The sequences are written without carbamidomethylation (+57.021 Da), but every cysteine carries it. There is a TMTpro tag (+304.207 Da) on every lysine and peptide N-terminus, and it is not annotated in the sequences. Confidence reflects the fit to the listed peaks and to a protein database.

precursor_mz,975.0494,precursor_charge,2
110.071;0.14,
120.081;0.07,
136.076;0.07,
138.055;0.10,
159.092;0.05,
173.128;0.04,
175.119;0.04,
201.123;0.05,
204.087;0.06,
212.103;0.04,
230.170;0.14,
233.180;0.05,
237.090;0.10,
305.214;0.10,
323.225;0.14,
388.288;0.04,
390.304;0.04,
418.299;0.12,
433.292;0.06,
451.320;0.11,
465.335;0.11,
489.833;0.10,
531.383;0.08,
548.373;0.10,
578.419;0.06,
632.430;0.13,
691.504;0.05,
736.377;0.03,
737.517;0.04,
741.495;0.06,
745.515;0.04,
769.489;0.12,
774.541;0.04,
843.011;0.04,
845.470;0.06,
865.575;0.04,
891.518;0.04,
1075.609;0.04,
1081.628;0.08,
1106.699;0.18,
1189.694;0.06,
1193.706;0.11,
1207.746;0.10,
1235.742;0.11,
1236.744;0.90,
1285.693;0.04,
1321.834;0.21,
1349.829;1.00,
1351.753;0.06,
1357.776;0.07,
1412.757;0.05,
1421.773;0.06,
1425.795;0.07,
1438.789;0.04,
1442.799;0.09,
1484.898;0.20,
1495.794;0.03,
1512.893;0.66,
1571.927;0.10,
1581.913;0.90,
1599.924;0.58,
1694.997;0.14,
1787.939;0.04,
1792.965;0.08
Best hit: KQIEELYSISM (0.99)
Modified residues: only the fixed ones
Calculated monoisotopic mass: 1948.0836 Da
Precursor mass error: +0.3 ppm
Intensity explained: 60%
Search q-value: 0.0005
Species: Rattus norvegicus
Observed mass: 1948.084 Da
Order not fixed by the main ion series: I3-E5, S10-M11
Peaks accounted for:
- imm. Y, 136.076
- internal-SI-CO, 173.128
- internal-SI, 201.123
- y2, 237.090
- cleaved tag, 305.214
- b1, 737.517
- b2, 865.575
- b10-H2O++, 891.518
- b5, 1236.744
- a6, 1321.834
- b6, 1349.829
- a7, 1484.898
- b7, 1512.893
- a8, 1571.927
- b8-H2O, 1581.913
- b8, 1599.924
- b9-H2O, 1694.997

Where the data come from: The specimen is from Rattus norvegicus. Sample conditions: material: hippocampus; time: young adult (8 weeks old at start); tmt mix: ethanol gavage and water gavage rats; fraction: 6. The digesting enzyme was trypsin. Instrument: Q Exactive HF.